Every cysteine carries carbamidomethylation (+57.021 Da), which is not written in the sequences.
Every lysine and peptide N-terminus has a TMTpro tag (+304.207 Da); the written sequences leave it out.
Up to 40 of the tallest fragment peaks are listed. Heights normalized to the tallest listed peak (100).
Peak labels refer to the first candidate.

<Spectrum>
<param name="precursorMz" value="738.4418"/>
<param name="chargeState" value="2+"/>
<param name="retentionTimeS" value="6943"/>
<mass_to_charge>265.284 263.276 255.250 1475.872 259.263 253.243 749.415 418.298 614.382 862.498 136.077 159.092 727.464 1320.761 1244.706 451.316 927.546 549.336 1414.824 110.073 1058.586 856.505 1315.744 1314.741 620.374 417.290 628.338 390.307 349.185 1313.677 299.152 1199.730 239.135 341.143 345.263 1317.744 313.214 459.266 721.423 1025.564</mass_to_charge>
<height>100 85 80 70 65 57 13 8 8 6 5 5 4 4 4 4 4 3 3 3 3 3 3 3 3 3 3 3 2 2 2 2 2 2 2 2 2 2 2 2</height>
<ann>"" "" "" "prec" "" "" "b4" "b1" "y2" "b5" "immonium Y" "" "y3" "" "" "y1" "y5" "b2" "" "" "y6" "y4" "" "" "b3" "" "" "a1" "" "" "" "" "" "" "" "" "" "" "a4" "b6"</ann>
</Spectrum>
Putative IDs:
- IMAEIYK | fairly high
Monoisotopic mass: 1474.8715 Da
Precursor error: -1.6 ppm
Matched intensity: 24%
Backbone bonds with an ion: 6 of 6
Source protein: Cathepsin B (Ctsb, G3H0L9)
Position in protein: 239-245
Species: Cricetulus griseus
Neutral mass: 1474.869 Da
Peptide ends: one end was not made by the enzyme
Order not shown by the fragments: none

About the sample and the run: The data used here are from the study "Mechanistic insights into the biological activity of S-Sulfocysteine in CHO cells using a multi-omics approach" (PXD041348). Sample from Cricetulus griseus. The sample: run type: fraction series; strain: CHO-K1 GS; material: cells; extract: tryptic peptides, high pH reversed-phase fraction; fraction: fraction 3. Protease for the digest: trypsin. The data come from timsTOF Pro.